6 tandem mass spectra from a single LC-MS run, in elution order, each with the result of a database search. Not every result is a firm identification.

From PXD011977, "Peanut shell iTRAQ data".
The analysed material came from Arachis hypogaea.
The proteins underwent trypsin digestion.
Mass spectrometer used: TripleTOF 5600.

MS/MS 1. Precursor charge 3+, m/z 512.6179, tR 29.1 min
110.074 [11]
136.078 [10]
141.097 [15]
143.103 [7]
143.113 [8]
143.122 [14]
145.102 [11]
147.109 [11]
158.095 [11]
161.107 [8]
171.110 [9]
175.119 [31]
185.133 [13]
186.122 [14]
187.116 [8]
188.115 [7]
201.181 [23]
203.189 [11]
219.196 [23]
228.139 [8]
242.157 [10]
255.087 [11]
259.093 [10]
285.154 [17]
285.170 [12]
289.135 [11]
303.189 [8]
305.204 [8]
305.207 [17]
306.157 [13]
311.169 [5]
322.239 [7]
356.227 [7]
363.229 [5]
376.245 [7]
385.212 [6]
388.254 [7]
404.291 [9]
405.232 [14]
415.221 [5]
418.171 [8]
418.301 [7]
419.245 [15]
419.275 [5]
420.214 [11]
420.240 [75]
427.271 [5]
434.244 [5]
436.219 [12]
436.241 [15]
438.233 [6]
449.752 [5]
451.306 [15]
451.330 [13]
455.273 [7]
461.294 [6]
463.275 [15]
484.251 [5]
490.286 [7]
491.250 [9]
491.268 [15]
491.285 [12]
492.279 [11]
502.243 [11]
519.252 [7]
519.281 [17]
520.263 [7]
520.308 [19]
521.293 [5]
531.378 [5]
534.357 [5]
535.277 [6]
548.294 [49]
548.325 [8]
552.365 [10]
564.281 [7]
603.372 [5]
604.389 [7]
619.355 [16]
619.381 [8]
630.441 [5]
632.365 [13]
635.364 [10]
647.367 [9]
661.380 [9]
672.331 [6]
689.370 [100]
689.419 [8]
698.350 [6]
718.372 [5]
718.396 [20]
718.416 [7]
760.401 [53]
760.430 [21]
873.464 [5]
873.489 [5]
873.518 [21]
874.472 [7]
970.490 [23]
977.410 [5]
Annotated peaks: 175.119 -> y1 +R | 306.157 -> y2 +M | 405.232 -> y3 +V | 519.281 -> y4 +N | 632.365 -> y5 +L | 689.370 -> y6 +G | 420.240 -> b1 +[iTRAQ8plex]-D | 491.285 -> b2 +A | 548.294 -> b3 +G | 647.367 -> b4 +V | 158.095 -> y1-NH3 | 289.135 -> y2-NH3 | 502.243 -> y4-NH3 | 436.241 -> y8-H2O++ | 463.275 -> a2 | 520.308 -> a3 | 285.154 -> internal GLN
Top hit: [iTRAQ8plex]-DAGVISGLNVMR (confidence 99%)
Elemental formula: C58[13C]7H114N19[15N]O20S
Cleavages seen: 10 of 11
Precursor neutral mass: 1534.832 Da
Residues the ladder does not order: I5-S6

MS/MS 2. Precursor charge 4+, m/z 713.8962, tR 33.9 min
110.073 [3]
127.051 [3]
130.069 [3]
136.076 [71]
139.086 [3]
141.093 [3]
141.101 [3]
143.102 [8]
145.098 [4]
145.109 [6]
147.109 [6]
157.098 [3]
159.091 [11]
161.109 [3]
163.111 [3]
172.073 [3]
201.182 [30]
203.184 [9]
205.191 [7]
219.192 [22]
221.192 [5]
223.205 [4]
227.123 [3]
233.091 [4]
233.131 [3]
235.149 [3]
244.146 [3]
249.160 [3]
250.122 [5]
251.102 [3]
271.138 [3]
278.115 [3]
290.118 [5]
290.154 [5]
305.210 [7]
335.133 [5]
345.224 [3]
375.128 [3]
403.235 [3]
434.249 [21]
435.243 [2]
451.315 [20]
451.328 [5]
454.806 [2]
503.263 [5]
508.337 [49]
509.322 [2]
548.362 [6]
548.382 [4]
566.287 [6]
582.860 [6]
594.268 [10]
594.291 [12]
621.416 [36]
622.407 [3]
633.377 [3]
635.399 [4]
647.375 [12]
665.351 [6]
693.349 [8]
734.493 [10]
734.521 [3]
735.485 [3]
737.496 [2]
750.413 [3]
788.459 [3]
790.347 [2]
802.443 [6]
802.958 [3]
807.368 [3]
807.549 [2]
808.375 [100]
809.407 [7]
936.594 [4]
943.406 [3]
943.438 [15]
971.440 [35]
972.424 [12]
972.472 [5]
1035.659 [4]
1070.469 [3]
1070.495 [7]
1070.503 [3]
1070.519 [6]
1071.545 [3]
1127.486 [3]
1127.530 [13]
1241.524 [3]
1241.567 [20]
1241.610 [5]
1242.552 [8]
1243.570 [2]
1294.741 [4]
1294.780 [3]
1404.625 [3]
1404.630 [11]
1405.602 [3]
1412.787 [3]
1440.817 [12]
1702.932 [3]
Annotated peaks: 451.315 -> y1 +K[iTRAQ8plex] | 548.362 -> y2 +P | 635.399 -> y3 +S | 750.413 -> y4 +D | 1412.787 -> y9 | 737.496 -> b1 +[iTRAQ8plex]-K[iTRAQ8plex] | 936.594 -> b3 +AQ | 1035.659 -> b4 +V | 582.860 -> b5++ +E | 647.375 -> b6++ +E | 1440.817 -> b7 +F | 802.443 -> b8++ +Y | 1702.932 -> b9 +V | 136.076 -> imm Y | 159.091 -> imm W | 305.210 -> whole tag
Top hit: [iTRAQ8plex]-K[iTRAQ8plex]AQVEEFYVITWDSPK[iTRAQ8plex] (confidence 99%)
Elemental formula: C112[13C]21H206N29[15N]3O36
Cleavages seen: 12 of 15
Precursor neutral mass: 2851.556 Da
Residues the ladder does not order: A2-Q3, I10-W12
Another precursor seems to contribute: [iTRAQ8plex]-EC[Carbamidomethyl]VDYVGNYLLGK[iTRAQ8plex] (3+), giving 508.337 -> y2 | 621.416 -> y3 | 693.349 -> b3 | 808.375 -> b4 | 971.440 -> b5 | 1070.503 -> b6 | 1127.530 -> b7 | 1241.567 -> b8 | 1404.625 -> b9

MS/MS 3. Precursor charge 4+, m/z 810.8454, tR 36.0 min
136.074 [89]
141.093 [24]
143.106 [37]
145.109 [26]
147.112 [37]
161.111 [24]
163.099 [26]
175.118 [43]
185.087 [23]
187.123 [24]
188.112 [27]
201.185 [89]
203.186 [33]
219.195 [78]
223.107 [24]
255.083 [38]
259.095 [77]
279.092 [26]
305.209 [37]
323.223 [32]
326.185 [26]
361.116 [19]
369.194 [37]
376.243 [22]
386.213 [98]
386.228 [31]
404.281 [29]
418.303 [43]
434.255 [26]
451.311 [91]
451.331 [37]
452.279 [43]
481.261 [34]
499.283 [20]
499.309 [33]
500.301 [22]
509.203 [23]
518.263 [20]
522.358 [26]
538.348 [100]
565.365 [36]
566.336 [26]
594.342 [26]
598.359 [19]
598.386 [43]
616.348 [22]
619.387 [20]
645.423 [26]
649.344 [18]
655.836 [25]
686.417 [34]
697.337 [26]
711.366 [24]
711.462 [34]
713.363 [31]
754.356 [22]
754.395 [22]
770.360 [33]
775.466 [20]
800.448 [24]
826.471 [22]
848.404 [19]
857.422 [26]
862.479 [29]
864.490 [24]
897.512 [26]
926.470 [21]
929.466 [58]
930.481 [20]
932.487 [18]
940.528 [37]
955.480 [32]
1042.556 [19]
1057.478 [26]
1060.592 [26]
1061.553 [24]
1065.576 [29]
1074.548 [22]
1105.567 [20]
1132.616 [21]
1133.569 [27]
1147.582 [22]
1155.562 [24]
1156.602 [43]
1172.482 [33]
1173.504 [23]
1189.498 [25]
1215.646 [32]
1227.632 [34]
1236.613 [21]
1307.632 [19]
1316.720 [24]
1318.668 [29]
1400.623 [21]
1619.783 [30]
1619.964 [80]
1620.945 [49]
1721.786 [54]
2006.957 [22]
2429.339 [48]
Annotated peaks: 451.311 -> y1 +K[iTRAQ8plex] | 538.348 -> y2 +S | 800.448 -> y4 +DF | 452.279 -> b1 +[iTRAQ8plex]-F | 754.395 -> b5 | 1057.478 -> b8 +MGD | 1172.482 -> b9 +D | 929.466 -> y5-H2O | 305.209 -> whole tag
Top hit: [iTRAQ8plex]-FGGMGMGDDPMGAMGAMGGM[Oxidation]GGM[Oxidation]DFSK[iTRAQ8plex] (confidence 15%); alternatively [iTRAQ8plex]-FGGMGMGDDPMGAMGAM[Oxidation]GGMGGM[Oxidation]DFSK[iTRAQ8plex] (confidence 10%); alternatively [iTRAQ8plex]-FGGMGMGDDPM[Oxidation]GAMGAMGGMGGM[Oxidation]DFSK[iTRAQ8plex] (confidence 10%); alternatively [iTRAQ8plex]-FGGMGMGDDPMGAM[Oxidation]GAMGGMGGM[Oxidation]DFSK[iTRAQ8plex] (confidence 10%); alternatively anything else (confidence 55%)
Precursor neutral mass: 3239.352 Da

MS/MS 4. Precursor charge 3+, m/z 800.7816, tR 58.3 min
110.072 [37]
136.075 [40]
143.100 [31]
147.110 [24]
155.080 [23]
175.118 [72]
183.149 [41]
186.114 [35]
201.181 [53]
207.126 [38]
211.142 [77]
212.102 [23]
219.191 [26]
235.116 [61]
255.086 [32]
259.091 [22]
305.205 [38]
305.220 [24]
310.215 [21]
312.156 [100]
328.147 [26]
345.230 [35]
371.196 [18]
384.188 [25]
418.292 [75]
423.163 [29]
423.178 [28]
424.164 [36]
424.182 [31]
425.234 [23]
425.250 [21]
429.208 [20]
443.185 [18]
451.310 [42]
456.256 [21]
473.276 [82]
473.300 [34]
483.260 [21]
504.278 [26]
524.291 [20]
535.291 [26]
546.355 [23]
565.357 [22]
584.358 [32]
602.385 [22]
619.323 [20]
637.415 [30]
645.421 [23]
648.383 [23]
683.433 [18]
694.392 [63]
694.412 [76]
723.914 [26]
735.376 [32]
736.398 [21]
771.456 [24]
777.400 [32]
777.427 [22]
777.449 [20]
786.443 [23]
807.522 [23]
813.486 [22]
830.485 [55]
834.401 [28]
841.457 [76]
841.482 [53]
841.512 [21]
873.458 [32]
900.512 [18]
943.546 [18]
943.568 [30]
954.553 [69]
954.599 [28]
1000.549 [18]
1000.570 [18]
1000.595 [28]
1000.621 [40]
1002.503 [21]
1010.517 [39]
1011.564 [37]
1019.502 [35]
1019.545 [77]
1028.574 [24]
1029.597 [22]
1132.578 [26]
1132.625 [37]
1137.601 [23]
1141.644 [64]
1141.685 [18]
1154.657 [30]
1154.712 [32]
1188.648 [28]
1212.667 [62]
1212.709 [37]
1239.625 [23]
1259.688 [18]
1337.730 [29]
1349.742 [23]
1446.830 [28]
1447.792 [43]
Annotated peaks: 175.118 -> y1 +R | 900.512 -> y7 | 1028.574 -> y8 +Q | 1141.644 -> y9 +I | 1212.709 -> y10 +A | 1349.742 -> y11 +H | 1446.830 -> y12 +P | 723.914 -> y12++ | 418.292 -> b1 +[iTRAQ8plex]-L | 565.357 -> b2 +F | 694.412 -> b3 +E | 841.482 -> b4 +F | 954.553 -> b5 +L | 1259.688 -> b8 +PHA | 1011.564 -> y8-NH3 | 771.456 -> y13-H2O++ | 424.182 -> internal FEF | 110.072 -> imm H
Top hit: [iTRAQ8plex]-LFEFLPHAIQEQLLLER (confidence 99%)
Elemental formula: C106[13C]7H178N27[15N]O29
Cleavages seen: 11 of 16
Taxon: Arachis hypogaea
Precursor neutral mass: 2399.323 Da
Residues the ladder does not order: E11-E16

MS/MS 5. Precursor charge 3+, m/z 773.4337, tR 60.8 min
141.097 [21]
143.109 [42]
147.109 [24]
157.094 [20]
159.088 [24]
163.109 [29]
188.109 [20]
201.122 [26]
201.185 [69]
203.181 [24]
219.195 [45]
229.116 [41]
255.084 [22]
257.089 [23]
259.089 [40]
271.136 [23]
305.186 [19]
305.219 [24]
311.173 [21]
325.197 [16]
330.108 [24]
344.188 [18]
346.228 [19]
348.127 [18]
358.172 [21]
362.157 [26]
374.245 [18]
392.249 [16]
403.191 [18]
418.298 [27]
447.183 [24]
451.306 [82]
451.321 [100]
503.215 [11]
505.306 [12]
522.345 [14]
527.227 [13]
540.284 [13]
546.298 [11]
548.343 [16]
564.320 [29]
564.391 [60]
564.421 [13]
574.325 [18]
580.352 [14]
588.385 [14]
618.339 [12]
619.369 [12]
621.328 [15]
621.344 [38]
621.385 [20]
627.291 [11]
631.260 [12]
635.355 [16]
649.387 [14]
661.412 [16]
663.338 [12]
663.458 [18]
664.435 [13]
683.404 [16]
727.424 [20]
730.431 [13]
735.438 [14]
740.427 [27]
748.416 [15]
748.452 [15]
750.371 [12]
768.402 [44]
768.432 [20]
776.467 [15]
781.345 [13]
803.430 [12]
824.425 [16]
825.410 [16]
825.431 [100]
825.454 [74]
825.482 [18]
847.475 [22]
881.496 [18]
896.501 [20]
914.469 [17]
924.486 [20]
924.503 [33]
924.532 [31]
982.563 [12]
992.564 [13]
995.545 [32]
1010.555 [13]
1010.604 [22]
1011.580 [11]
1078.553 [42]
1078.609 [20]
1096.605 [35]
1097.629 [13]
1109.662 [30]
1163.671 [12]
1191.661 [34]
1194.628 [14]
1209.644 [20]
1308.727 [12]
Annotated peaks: 451.321 -> y1 +K[iTRAQ8plex] | 564.391 -> y2 +I | 1010.604 -> y6 | 1109.662 -> y7 +V | 619.369 -> y8++ +Q | 392.249 -> b1 +[iTRAQ8plex]-S | 649.387 -> b4 +ASV | 748.452 -> b5 +V | 1209.644 -> b9 | 1308.727 -> b10 +V | 730.431 -> b5-H2O | 621.385 -> a4
Top hit: [iTRAQ8plex]-SASVVEGFQVHTHAIK[iTRAQ8plex] (confidence 90%)
Elemental formula: C90[13C]14H168N28[15N]2O29
Cleavages seen: 8 of 15
Precursor neutral mass: 2317.279 Da
Residues the ladder does not order: A2-V4, E6-F8, H11-A14

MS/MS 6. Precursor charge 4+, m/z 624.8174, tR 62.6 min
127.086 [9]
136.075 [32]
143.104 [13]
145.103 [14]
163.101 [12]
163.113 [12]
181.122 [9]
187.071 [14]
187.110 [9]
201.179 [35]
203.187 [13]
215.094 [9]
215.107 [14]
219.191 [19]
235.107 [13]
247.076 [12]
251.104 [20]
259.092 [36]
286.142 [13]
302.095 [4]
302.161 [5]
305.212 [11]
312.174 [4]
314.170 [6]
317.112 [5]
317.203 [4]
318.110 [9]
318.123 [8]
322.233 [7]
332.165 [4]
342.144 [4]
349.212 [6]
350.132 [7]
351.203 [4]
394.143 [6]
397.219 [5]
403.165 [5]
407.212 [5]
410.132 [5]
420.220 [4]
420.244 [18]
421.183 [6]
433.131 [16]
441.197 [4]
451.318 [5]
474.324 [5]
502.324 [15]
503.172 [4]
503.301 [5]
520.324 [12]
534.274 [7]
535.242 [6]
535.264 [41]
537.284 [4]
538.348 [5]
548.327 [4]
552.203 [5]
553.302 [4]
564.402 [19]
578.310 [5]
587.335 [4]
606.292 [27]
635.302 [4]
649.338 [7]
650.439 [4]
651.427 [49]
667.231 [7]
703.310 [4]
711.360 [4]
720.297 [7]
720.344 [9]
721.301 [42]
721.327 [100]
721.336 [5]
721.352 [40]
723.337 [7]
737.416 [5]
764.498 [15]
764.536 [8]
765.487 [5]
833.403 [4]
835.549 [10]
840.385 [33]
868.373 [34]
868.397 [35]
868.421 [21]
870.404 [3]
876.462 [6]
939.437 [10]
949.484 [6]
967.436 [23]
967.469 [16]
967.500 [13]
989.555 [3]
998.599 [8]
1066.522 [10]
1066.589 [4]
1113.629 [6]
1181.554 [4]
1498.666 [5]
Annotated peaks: 564.402 -> y2 +K[iTRAQ8plex]L | 651.427 -> y3 +S | 835.549 -> y5 +AI | 998.599 -> y6 +Y | 1113.629 -> y7 +D | 420.244 -> b1 +[iTRAQ8plex]-D | 535.264 -> b2 +D | 606.292 -> b3 +A | 721.327 -> b4 +D | 868.397 -> b5 +F | 967.469 -> b6 +V | 1066.522 -> b7 +V | 1181.554 -> b8 +D | 1498.666 -> b11 +AMD | 548.327 -> y7-H2O++ | 703.310 -> b4-H2O | 578.310 -> a3 | 302.095 -> internal DAD | 314.170 -> internal VVD | 318.110 -> internal DAM | 350.132 -> internal DYA | 410.132 -> internal MDY | 136.075 -> imm Y | 305.212 -> whole tag
Top hit: [iTRAQ8plex]-DDADFVVDAMDYAISK[iTRAQ8plex]L (confidence 99%)
Elemental formula: C97[13C]14H174N24[15N]2O36S
Cleavages seen: 13 of 16
Taxon: Arachis hypogaea
Precursor neutral mass: 2495.240 Da
Residues the ladder does not order: A9-M10, A13-I14, K16-L17